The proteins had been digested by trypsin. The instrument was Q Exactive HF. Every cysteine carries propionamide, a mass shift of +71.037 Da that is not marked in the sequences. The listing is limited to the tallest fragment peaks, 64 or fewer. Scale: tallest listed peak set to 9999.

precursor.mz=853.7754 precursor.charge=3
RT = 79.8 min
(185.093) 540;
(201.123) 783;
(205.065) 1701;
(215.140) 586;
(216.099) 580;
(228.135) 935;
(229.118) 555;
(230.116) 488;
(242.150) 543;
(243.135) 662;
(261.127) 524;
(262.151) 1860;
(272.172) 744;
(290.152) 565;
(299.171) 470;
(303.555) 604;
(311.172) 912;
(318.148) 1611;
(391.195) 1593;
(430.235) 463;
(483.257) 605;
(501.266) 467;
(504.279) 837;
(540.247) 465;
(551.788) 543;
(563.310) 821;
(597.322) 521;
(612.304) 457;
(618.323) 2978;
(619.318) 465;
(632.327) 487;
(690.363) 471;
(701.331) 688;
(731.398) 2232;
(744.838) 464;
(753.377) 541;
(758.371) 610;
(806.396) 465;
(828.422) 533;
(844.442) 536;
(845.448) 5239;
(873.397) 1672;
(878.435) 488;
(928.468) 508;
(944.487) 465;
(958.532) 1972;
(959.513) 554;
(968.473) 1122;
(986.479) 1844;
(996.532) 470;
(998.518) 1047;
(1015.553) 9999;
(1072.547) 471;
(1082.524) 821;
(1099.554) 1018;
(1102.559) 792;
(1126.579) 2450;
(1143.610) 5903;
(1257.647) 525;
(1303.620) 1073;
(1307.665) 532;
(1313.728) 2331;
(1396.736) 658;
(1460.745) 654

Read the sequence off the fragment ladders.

The precursor's neutral mass is 2558.304 Da, given m/z 853.7754 and charge 3+.

y fragments, read from the C-terminus, starting with one water and one proton (19.018):
y2 262.151: +243.133 = a gap that could be D + K, or R + S
y3 391.195: +129.044 = E
y4 504.279: +113.084 = L/I
y5 618.323: +114.044 = N
y6 731.398: +113.075 = L/I
y7 845.448: +114.050 = N
y8 958.532: +113.084 = L/I
y9 1015.553: +57.021 = G
y10 1143.610: +128.057 = Q
y12 1313.728: +170.118 = a gap that could be A + V, or G + L/I
y13 1460.745: +147.017 = M(+15.99)
Delta (MH+ - last y): 1098.57 = an unresolved gap

b ions, from the N-terminus, starting at a proton (1.007):
b2 201.123: +200.116 = a gap that could be L/I + S, or T + V
b4 430.235: +229.112 = a gap that could be Q + T
b5 501.266: +71.031 = A
b7 758.371: +257.105 = a gap that could be A + W, or E + Q
b8 873.397: +115.026 = D
b9 986.479: +113.082 = L/I
b10 1099.554: +113.075 = L/I
b12 1303.620: +204.066 = a gap that could be G + M(+15.99)

b 1303.620 plus y 1313.728 differs from the neutral mass plus two protons by 57.03 = G
b 1303.620 plus y 1143.610 differs from the neutral mass plus two protons by 113.09 = L/I

That gives {200.116}{229.112}A{257.105}DLLM[+15.9949]GLQGLNLNLE{243.133}; these steps do not settle the rest. L is written for L/I.

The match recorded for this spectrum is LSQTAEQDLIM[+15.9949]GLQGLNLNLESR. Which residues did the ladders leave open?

200.116: LS, 200.116 by calculation
229.112: QT, 229.106 by calculation
257.105: EQ, 257.101 by calculation
243.133: SR, 243.133 by calculation
Whole peptide: calculated 2558.301 Da, measured 2558.304.

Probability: 99%
Fragment annotation:
b2: 201.123
int. M[+15.9949]G: 205.065
int. LE-CO: 215.140
int. SQ: 216.099
int. LN: 228.135
int. DL: 229.118
int. QT: 230.116
int. LQ: 242.150
int. LE: 243.135
int. IM[+15.9949]: 261.127
y2: 262.151
int. GLQ: 299.171
b3-H2O: 311.172
int. IM[+15.9949]G: 318.148
y3: 391.195
b4: 430.235
b5-H2O: 483.257
b5: 501.266
y4: 504.279
y10-H2O++: 563.310
b6-H2O: 612.304
y5: 618.323
y6: 731.398
b7: 758.371
y7-NH3: 828.422
y7: 845.448
b8: 873.397
y8: 958.532
b9-H2O: 968.473
b9: 986.479
y9-NH3: 998.518
y9: 1015.553
b10-NH3: 1082.524
b10: 1099.554
y10-NH3: 1126.579
y10: 1143.610
b12: 1303.620
y12: 1313.728
y13: 1460.745